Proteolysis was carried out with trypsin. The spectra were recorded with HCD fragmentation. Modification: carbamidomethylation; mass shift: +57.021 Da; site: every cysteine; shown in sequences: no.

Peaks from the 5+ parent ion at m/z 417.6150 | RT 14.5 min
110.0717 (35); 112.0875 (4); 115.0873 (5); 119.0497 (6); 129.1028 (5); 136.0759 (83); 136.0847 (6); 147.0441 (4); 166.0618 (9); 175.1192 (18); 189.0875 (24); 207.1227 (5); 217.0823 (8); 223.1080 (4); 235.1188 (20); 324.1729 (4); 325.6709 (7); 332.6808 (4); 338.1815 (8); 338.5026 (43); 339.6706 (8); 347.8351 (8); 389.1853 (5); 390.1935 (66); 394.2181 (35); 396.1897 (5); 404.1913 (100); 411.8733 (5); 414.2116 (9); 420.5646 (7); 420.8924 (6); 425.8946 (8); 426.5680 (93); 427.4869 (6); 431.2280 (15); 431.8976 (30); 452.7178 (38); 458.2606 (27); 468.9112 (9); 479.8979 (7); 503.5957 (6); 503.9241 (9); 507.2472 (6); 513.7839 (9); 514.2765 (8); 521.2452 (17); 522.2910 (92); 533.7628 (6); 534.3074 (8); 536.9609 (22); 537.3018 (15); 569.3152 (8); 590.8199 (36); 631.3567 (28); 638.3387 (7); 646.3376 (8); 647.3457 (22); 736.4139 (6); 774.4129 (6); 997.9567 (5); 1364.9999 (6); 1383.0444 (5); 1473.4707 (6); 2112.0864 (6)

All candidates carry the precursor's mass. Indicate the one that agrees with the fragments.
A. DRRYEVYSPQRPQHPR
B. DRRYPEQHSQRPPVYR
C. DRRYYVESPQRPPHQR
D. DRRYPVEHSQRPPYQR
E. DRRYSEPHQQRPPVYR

DRRYSEPHQQRPPVYR (E). Tally of matched b and y ions: 1 for A, 5 for B, 1 for C, 2 for D and 14 for E.

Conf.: 99%
Peak annotations:
175.1192 y1+
338.1815 y2+
534.3074 y4+
631.3567 y5+
458.2606 y7++
522.2910 y8++
590.8199 y9++
394.2181 y9+++
426.5680 y10+++
339.6706 b5++
404.1913 b6++
452.7178 b7++
521.2452 b8++
347.8351 b8+++
513.7839 y8-NH3++
414.2116 precursor-NH3^5
189.0875 SE-CO internal
207.1227 PH-CO internal
217.0823 SE internal
235.1188 PH internal
110.0717 imm. H
112.0875 imm. R-NH3
136.0759 imm. Y